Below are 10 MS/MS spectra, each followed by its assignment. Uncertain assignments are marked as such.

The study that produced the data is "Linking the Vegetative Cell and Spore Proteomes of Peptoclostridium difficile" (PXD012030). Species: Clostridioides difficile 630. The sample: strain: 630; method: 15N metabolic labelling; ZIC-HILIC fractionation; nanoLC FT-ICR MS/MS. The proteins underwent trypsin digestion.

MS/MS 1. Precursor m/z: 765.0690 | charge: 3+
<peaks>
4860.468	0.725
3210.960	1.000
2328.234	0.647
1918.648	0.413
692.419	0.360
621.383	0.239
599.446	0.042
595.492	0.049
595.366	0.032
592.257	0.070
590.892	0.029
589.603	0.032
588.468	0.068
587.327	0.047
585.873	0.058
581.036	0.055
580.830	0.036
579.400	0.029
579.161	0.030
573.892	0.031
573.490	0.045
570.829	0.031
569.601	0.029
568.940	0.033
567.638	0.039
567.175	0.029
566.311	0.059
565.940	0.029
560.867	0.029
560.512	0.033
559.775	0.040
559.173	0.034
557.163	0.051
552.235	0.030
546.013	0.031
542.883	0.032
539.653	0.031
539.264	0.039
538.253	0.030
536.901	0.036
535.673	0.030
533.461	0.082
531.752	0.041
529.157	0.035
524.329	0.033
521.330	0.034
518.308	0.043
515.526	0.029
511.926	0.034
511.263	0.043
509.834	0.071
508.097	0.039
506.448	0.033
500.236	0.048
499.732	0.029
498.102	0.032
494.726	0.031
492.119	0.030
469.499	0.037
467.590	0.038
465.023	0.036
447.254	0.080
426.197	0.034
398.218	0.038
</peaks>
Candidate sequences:
1) FHIQNVDGELYWVAPLVHR - 90%
Molecular formula: C108H157N29O27; Calculated monoisotopic mass: 2292.1804 Da; Mass error: +2.1 ppm; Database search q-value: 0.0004
Annotated peaks: b(3) = 398.218 | y(4) = 524.329 | y(5) = 621.383 | y(6) = 692.419

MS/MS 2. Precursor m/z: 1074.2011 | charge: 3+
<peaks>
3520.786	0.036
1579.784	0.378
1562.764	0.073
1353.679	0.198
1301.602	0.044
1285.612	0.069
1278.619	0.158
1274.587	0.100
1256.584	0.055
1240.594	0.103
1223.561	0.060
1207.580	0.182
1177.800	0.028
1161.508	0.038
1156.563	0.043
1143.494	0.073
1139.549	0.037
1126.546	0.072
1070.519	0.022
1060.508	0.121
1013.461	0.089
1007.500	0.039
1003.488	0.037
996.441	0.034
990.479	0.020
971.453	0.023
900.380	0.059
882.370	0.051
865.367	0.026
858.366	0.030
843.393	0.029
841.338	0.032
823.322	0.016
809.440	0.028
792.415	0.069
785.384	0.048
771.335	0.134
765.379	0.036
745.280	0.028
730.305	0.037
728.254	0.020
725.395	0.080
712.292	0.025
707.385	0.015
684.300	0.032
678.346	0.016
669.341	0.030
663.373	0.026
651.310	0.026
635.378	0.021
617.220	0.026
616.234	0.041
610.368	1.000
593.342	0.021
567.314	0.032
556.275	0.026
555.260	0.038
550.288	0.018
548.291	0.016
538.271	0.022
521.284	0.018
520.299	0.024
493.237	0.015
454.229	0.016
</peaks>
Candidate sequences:
1) EVGIEQFNDELLVGTNAIAFGYDDPVAPAR - 90%
Molecular formula: C144H218N36O48; Calculated monoisotopic mass: 3219.5724 Da; Mass error: +2.8 ppm; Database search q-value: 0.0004
Annotated peaks: y(9)-H2O++ = 493.237 | y(6)-NH3 = 593.342 | y(6) = 610.368 | y(7)-H2O = 707.385 | y(7) = 725.395 | b(7)-H2O = 785.384 | y(9) = 1003.488 | y(10) = 1060.508 | b(10)-H2O = 1143.494 | b(10) = 1161.508 | y(11) = 1207.580 | b(11)-H2O = 1256.584 | b(11) = 1274.587 | y(12) = 1278.619

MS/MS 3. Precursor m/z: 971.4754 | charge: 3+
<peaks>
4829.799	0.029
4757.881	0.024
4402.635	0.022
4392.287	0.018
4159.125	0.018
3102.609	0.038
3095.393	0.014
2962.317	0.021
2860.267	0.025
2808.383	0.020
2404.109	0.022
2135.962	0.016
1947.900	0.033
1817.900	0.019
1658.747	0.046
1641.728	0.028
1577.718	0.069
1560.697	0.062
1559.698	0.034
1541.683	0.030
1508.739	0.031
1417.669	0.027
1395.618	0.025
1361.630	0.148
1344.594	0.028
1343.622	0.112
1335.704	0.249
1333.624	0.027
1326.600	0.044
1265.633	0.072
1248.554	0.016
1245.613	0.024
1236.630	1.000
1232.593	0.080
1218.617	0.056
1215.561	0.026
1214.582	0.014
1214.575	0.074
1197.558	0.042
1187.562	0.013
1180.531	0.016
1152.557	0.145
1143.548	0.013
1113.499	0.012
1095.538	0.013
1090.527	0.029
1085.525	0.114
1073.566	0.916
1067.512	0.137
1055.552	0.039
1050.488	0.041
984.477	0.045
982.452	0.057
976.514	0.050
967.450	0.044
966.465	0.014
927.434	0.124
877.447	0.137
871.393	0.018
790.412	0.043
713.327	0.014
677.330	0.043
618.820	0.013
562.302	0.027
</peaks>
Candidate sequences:
1) IAGANASGDNLTFESEVYPVSLDAMNVK - 90%
Molecular formula: C126H198N32O45S; Calculated monoisotopic mass: 2911.3910 Da; Mass error: +4.6 ppm; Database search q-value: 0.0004
Annotated peaks: y(5) = 562.302 | y(11)++ = 618.820 | y(6) = 677.330 | y(7) = 790.412 | b(10) = 871.393 | y(8) = 877.447 | b(11)-H2O = 966.465 | b(11)-NH3 = 967.450 | y(9) = 976.514 | b(11) = 984.477 | y(10)-H2O = 1055.552 | b(12)-H2O = 1067.512 | y(10) = 1073.566 | b(12) = 1085.525 | b(13)-H2O = 1214.582 | b(13)-NH3 = 1215.561 | y(11)-H2O = 1218.617 | b(13) = 1232.593 | y(11) = 1236.630 | y(12) = 1335.704 | b(14)-H2O = 1343.622 | b(14) = 1361.630 | b(16)-H2O = 1559.698 | b(16)-NH3 = 1560.697 | b(16) = 1577.718

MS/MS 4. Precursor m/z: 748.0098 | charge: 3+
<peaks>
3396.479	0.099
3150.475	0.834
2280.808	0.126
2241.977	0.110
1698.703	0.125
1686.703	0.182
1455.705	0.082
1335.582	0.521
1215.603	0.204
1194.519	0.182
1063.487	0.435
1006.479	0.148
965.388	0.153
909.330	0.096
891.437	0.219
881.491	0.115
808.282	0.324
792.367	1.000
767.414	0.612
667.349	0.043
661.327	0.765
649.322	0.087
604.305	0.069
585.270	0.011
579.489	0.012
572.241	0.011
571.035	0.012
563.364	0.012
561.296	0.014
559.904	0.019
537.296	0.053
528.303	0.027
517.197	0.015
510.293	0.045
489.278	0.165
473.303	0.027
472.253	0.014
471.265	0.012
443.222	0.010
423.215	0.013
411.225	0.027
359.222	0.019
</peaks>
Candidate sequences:
1) VEVVTPEDYM(+15.99)GDVMGDLNSR - 70%
2) VEVVTP(+15.99)EDYMGDVMGDLNSR - 20%
Annotated peaks, taking the likeliest candidate: y(4)-H2O = 471.265 | y(4)-NH3 = 472.253 | y(4) = 489.278 | b(5)-H2O = 510.293 | b(5) = 528.303 | y(5) = 604.305 | y(6) = 661.327 | y(7) = 792.367 | y(8) = 891.437 | y(10) = 1063.487

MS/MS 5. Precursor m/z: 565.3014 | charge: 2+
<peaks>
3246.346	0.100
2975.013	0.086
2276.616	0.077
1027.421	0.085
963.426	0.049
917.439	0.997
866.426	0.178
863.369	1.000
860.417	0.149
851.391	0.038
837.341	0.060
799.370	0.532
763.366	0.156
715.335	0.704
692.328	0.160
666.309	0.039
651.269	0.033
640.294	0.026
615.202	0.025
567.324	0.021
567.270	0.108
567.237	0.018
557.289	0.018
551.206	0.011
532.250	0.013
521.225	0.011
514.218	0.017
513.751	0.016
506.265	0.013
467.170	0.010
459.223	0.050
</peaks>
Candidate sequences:
1) LVGPAGEVEMK - 99%
Molecular formula: C49H84N12O16S; Calculated monoisotopic mass: 1128.5849 Da; Mass error: +3.0 ppm; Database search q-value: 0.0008
Annotated peaks: y(9)++ = 459.223 | y(4) = 506.265 | y(6) = 692.328 | y(7) = 763.366 | y(8) = 860.417 | y(9) = 917.439

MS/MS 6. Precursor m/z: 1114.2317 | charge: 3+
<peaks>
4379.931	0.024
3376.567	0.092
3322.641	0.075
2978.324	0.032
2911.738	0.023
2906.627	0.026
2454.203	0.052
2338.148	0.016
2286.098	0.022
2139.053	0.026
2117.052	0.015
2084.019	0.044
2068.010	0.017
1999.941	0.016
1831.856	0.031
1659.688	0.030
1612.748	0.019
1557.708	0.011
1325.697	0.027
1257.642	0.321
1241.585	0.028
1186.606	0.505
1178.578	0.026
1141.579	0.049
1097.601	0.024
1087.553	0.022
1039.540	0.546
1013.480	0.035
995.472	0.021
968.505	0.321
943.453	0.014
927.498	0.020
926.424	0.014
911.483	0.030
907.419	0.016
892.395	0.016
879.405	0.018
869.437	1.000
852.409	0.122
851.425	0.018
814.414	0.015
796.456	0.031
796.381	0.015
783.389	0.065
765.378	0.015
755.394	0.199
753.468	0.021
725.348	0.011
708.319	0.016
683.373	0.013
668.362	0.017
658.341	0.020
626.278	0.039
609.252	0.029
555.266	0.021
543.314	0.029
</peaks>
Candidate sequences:
1) ALVMKPIDTQLDTELDNWAFAVNPDEVAPK - 90%
Molecular formula: C150H234N36O48S; Calculated monoisotopic mass: 3339.6697 Da; Mass error: +1.1 ppm; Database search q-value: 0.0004
Annotated peaks: y(5) = 543.314 | y(6) = 658.341 | int PIDTQL = 668.362 | b(7) = 753.468 | y(7) = 755.394 | y(8)-H2O = 851.425 | y(8)-NH3 = 852.409 | y(8) = 869.437 | y(9) = 968.505 | y(10) = 1039.540 | b(10) = 1097.601 | b(21)-NH3++ = 1178.578 | y(11) = 1186.606 | y(12) = 1257.642 | b(12) = 1325.697 | b(18) = 2084.019 | b(22)-H2O = 2454.203

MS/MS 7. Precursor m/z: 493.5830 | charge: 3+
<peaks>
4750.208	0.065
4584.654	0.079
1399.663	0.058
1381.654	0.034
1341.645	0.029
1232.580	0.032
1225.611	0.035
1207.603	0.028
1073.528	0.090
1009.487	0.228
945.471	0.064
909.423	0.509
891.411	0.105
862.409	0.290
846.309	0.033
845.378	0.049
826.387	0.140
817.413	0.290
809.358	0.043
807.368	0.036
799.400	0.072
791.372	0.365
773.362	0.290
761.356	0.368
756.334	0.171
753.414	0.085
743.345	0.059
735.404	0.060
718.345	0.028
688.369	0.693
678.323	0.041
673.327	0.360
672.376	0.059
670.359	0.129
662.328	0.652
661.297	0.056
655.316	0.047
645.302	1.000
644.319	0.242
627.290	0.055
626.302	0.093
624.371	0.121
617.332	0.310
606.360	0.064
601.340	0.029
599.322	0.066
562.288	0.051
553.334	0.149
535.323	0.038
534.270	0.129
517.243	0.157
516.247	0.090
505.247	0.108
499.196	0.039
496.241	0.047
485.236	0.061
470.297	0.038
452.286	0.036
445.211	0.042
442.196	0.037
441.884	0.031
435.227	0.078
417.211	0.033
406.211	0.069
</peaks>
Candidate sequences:
1) KLVEM(+15.99)AEQQMAGK - 99%
Molecular formula: C61H107N17O21S2; Calculated monoisotopic mass: 1477.7269 Da; Mass error: +0.2 ppm; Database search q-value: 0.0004
Annotated peaks: y(4) = 406.211 | b(4)-H2O = 452.286 | b(4) = 470.297 | y(5)-NH3 = 517.243 | y(5) = 534.270 | b(5)-CH4SO = 553.334 | b(5)-H2O = 599.322 | b(5) = 617.332 | b(6)-CH4SO = 624.371 | y(6)-NH3 = 645.302 | y(6) = 662.328 | b(6)-H2O = 670.359 | b(6) = 688.369 | b(7)-CH4SO = 753.414 | y(7)-H2O = 773.362 | y(7) = 791.372 | b(7)-H2O = 799.400 | b(7) = 817.413 | y(8)-NH3 = 845.378 | y(8) = 862.409 | b(8) = 945.471 | b(9) = 1073.528

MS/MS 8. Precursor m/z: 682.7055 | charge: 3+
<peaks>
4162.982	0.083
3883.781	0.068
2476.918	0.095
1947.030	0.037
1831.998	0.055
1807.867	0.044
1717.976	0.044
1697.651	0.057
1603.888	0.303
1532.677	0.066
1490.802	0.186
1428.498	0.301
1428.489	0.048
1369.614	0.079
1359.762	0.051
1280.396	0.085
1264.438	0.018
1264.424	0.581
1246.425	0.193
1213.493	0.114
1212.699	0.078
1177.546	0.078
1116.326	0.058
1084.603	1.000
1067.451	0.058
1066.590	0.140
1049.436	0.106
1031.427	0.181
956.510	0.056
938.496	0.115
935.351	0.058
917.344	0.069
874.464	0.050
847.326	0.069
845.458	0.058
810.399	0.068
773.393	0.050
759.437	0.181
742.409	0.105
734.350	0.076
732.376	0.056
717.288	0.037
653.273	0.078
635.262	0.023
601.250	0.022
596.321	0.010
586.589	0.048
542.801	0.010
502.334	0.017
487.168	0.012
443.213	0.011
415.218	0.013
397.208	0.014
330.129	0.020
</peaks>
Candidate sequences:
1) VDDIIMFKPLDQENIKK - 99%
Molecular formula: C92H152N22O28S; Calculated monoisotopic mass: 2045.0867 Da; Mass error: +3.9 ppm; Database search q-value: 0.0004
Annotated peaks: b(3) = 330.129 | a(4) = 415.218 | b(4) = 443.213 | y(4) = 502.334 | y(9)++ = 542.801 | y(6)-NH3 = 742.409 | y(6) = 759.437 | y(7) = 874.464 | y(9)-H2O = 1066.590 | y(9) = 1084.603 | y(10) = 1212.699 | y(11) = 1359.762 | y(12) = 1490.802 | y(13) = 1603.888 | y(15) = 1831.998 | y(16) = 1947.030

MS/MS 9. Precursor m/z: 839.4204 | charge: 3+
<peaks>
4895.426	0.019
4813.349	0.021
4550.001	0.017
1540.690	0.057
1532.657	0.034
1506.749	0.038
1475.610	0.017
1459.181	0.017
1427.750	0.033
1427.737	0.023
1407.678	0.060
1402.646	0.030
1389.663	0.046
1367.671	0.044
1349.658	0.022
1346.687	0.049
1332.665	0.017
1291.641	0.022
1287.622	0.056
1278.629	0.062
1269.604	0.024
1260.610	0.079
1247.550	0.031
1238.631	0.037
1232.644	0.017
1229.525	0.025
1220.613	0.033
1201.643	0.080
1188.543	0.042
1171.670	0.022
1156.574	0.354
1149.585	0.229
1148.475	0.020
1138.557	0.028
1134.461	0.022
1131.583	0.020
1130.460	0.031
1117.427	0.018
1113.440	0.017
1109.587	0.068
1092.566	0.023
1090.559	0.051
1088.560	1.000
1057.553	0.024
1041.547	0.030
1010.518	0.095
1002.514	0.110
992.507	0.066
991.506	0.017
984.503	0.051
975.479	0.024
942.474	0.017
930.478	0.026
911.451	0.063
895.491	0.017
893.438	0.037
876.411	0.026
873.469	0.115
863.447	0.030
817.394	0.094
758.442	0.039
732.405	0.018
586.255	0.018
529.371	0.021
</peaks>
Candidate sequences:
1) ALVDNPDSVVVEEFEDNDGIVLK - 90%
Molecular formula: C110H174N26O41; Calculated monoisotopic mass: 2515.2330 Da; Mass error: +2.5 ppm; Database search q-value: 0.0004
Annotated peaks: y(5) = 529.371 | y(7) = 758.442 | y(8) = 873.469 | b(9)-H2O = 893.438 | b(9) = 911.451 | y(9)-H2O = 984.503 | b(10)-H2O = 992.507 | y(9) = 1002.514 | b(10) = 1010.518 | b(11)-NH3 = 1092.566 | b(11) = 1109.587 | y(10)-H2O = 1131.583 | y(10) = 1149.585 | b(12)-H2O = 1220.613 | b(12) = 1238.631 | y(11)-H2O = 1260.610 | y(11) = 1278.629 | b(13)-H2O = 1349.658 | b(13) = 1367.671 | y(12)-H2O = 1389.663 | y(12) = 1407.678 | y(13) = 1506.749

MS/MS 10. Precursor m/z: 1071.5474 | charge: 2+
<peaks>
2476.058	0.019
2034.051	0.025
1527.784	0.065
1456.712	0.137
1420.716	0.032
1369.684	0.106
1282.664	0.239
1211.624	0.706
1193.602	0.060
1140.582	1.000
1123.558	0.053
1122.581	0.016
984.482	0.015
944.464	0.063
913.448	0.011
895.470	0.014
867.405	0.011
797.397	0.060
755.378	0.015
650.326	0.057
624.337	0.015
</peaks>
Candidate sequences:
1) VVDVAMASSAAPVFFPTYNR - 90%
Molecular formula: C98H148N24O28S; Calculated monoisotopic mass: 2141.0616 Da; Mass error: +8.7 ppm; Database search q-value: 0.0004
Annotated peaks: y(5) = 650.326 | b(8)-H2O = 755.378 | y(6) = 797.397 | b(10)-H2O = 913.448 | y(7) = 944.464 | b(11)-H2O = 984.482 | y(9)-H2O = 1122.581 | y(9)-NH3 = 1123.558 | y(9) = 1140.582 | y(10)-H2O = 1193.602 | y(10) = 1211.624 | y(11) = 1282.664 | y(12) = 1369.684 | y(13) = 1456.712 | y(14) = 1527.784